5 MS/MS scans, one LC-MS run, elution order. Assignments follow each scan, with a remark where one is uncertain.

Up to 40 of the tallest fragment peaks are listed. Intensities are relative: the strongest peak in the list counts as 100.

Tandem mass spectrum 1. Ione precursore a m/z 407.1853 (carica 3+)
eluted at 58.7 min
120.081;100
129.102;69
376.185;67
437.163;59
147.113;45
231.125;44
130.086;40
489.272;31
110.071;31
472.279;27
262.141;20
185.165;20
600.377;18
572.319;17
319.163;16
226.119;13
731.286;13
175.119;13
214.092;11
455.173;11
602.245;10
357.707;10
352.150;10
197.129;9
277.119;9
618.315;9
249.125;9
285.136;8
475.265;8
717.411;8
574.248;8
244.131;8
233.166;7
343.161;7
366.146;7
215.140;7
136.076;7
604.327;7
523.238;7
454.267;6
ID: [Formyl]-C[Carboxymethyl]KHFELGGDK
P(correct): 0.85
Other candidates: C[Carboxymethyl]K[Formyl]HFELGGDK (0.05)
Same sequence; the site is what is uncertain.
Calculated mass: 1218.5339 Da | Backbone bonds with an ion: 7 of 9
Peak identities, taking the likeliest candidate:
* 120.081 = Imm-F
* 129.102 = y(1)-H2O+
* 376.185 = y(4)+
* 437.163 = b(3)-H2O+
* 147.113 = y(1)+
* 130.086 = y(1)-NH3+
* 489.272 = y(5)+
* 110.071 = Imm-H
* 262.141 = y(2)+
* 319.163 = y(3)+
* 731.286 = b(5)+
* 455.173 = b(3)+
* 602.245 = b(4)+
* 277.119 = internal FE
* 618.315 = y(6)+
* 249.125 = internal FE-CO
* 285.136 = internal HF
* 574.248 = a(4)+
* 244.131 = y(2)-H2O+
* 343.161 = internal LGGD
* 366.146 = b(5)++

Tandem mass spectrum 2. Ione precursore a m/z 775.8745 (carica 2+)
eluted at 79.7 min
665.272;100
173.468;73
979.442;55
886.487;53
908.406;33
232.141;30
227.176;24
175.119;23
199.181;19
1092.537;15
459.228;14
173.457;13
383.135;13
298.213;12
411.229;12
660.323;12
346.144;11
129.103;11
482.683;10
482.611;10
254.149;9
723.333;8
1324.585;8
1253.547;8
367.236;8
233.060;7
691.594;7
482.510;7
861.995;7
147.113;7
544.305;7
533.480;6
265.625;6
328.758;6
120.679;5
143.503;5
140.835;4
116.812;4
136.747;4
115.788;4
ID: LLAC[Carboxymethyl]IASRPGQC[Trioxidation]GR
P(correct): 0.90
Calculated mass: 1549.7341 Da | Backbone bonds with an ion: 9 of 13
Peak identities:
* 665.272 = y(6)+
* 979.442 = y(9)+
* 886.487 = b(8)+
* 908.406 = y(8)+
* 232.141 = y(2)+
* 227.176 = b(2)+
* 175.119 = y(1)+
* 199.181 = a(2)+
* 1092.537 = y(10)+
* 459.228 = b(4)+
* 383.135 = y(3)+
* 298.213 = b(3)+
* 346.144 = internal LAC[Carboxymethyl]
* 1324.585 = y(12)+
* 1253.547 = y(11)+
* 233.060 = internal AC[Carboxymethyl]

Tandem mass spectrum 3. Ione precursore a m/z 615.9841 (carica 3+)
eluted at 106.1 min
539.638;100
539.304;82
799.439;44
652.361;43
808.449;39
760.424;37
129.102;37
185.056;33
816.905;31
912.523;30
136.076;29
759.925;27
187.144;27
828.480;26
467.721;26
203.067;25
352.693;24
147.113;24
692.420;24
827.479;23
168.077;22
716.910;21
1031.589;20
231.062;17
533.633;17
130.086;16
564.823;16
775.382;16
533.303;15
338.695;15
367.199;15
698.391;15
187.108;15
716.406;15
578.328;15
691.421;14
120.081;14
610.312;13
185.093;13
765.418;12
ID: none found

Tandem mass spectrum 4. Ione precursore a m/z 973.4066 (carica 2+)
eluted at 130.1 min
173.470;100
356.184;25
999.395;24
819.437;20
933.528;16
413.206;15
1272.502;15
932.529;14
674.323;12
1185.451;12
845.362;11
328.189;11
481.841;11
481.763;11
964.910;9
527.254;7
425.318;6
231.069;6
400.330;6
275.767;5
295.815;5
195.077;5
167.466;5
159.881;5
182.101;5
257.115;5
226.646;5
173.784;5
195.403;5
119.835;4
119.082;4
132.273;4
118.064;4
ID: [Formyl]-LDVGNFSWGSEC[Carboxymethyl]C[Carboxymethyl]TRK
P(correct): 0.40
Peak identities:
* 356.184 = b(3)+
* 999.395 = y(8)+
* 413.206 = b(4)+
* 1272.502 = y(10)+
* 674.323 = b(6)+
* 1185.451 = y(9)+
* 845.362 = y(14)++
* 328.189 = a(3)+
* 964.910 = prec-NH3++
* 527.254 = b(5)+
* 257.115 = b(2)+

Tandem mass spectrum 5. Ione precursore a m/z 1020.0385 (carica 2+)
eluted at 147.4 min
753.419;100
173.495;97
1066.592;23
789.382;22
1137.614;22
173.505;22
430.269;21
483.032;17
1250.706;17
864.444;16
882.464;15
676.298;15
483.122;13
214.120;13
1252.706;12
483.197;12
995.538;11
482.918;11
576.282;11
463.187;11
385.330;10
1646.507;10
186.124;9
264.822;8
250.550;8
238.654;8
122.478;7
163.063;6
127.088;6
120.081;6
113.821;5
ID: NVFDEAILAALEPPEPK[Carboxymethyl]K
P(correct): 0.70
Peak identities:
* 753.419 = y(6)+
* 1066.592 = y(9)+
* 789.382 = b(7)+
* 1137.614 = y(10)+
* 430.269 = y(3)+
* 1250.706 = y(11)+
* 864.444 = y(7)-H2O+
* 882.464 = y(7)+
* 676.298 = b(6)+
* 214.120 = b(2)+
* 995.538 = y(8)+
* 463.187 = internal FDEA
* 186.124 = a(2)+
* 120.081 = Imm-F

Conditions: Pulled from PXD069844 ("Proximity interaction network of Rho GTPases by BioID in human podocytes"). The material is from Homo sapiens. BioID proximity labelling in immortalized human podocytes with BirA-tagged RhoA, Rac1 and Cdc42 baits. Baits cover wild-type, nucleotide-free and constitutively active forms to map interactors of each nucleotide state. Doxycycline-induced BirA-Rho GTPase, 50 uM biotin 16 h, RIPA lysis, streptavidin pulldown, gel stacking band, trypsin digestion, nanoLC 3 h gradient, Orbitrap Fusion HCD, Mascot search. Experimental condition: material: immortalized podocytes, streptavidin pulldown; treatment: BioID bait Cdc42; genotype: wild type. Peptides were generated by digestion with trypsin. Acquired on Orbitrap Fusion.